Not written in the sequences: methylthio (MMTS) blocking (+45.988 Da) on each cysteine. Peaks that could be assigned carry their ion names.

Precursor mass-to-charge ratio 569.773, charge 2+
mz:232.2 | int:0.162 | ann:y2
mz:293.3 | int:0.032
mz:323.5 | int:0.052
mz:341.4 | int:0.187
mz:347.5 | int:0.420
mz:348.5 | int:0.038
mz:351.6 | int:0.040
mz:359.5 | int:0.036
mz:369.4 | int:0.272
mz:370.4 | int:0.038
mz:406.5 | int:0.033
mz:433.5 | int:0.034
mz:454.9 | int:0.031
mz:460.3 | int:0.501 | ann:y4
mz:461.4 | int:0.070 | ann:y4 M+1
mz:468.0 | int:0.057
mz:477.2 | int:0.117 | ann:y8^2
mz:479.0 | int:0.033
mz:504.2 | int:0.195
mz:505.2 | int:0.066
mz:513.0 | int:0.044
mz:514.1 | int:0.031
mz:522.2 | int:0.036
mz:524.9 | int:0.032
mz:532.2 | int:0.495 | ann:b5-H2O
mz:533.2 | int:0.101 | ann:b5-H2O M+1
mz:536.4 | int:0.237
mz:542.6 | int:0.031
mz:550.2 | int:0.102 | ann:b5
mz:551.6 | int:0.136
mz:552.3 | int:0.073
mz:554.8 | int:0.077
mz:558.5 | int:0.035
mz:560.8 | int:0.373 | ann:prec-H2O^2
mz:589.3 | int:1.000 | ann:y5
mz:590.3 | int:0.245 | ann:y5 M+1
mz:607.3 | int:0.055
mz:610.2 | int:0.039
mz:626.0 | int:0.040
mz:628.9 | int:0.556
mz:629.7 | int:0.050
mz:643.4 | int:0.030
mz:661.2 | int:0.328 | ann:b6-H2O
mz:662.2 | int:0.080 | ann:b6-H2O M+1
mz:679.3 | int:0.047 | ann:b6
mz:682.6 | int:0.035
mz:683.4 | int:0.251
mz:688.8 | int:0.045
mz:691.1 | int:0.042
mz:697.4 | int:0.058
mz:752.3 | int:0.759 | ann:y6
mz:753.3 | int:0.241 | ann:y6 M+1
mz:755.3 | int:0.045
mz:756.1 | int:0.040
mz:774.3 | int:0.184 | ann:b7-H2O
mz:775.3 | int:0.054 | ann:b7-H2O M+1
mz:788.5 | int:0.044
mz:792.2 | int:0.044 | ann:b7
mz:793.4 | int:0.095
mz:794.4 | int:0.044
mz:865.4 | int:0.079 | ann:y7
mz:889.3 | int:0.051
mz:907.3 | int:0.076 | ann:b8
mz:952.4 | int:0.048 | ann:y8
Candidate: EGSLYELDGR
Confidence: near certain
Protein match: Ubiquitin carboxyl-terminal hydrolase (BEMITA_LOCUS9806, A0A9P0C5Y3) | Protein positions: 173-182 | Protein's organism: Bemisia tabaci | Precursor neutral mass: 1137.531 Da | Order taken from the database: E1-G2, G9-R10

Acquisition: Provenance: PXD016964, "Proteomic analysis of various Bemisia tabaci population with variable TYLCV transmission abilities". The sample was obtained from Bemisia tabaci. Experimental condition: material: whole adult insects; medium: cotton seedlings. Enzymatic digestion was performed using trypsin. What were the spectra measured on? LTQ Orbitrap Velos. Low-resolution MS/MS; allow 0.5 m/z on fragment masses.